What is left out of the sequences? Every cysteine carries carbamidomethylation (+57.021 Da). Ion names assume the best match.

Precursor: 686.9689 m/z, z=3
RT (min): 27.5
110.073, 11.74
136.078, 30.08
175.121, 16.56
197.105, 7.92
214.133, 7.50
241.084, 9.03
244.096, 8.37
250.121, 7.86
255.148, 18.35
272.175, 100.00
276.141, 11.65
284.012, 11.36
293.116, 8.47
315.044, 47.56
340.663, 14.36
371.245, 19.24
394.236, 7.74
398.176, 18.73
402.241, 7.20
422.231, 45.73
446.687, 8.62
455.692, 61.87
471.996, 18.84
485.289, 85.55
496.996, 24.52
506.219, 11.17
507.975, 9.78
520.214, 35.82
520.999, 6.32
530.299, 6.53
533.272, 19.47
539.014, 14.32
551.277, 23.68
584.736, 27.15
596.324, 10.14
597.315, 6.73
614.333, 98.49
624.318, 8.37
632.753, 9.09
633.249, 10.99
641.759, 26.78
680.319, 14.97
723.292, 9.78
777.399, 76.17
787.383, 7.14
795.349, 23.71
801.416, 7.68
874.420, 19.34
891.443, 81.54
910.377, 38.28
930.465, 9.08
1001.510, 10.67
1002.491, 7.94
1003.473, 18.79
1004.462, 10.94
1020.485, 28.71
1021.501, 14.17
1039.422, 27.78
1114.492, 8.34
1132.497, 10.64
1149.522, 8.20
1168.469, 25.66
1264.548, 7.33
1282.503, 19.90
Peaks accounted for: imm H = 110.073; imm Y = 136.078; y1 = 175.121; b2-NH3 = 197.105; b2 = 214.133; EN internal = 244.096; y2-NH3 = 255.148; y2 = 272.175; b5++ = 276.141; YE internal = 293.116; b6++ = 340.663; y3 = 371.245; a4 = 394.236; b7++ = 398.176; b4 = 422.231; b8-H2O++ = 446.687; b8++ = 455.692; y4 = 485.289; b9++ = 520.214; b5 = 551.277; b10++ = 584.736; y5-H2O = 596.324; y5 = 614.333; b11-H2O++ = 632.753; b11-NH3++ = 633.249; b11++ = 641.759; b6 = 680.319; b12++ = 723.292; y6 = 777.399; b7 = 795.349; y7-NH3 = 874.420; y7 = 891.443; b8 = 910.377; y8 = 1020.485; b9 = 1039.422; y9-NH3 = 1132.497; y9 = 1149.522; b10 = 1168.469; b11 = 1282.503
Possible identities:
1. GRAHEEDDEENYENVPR - 99%
Precursor mass error: +8.4 ppm; Bond coverage: 14 of 16; Observed mass: 2057.885 Da

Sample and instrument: Taxonomy: Homo sapiens. Digestion was done with trypsin. Fragment ions were generated by HCD.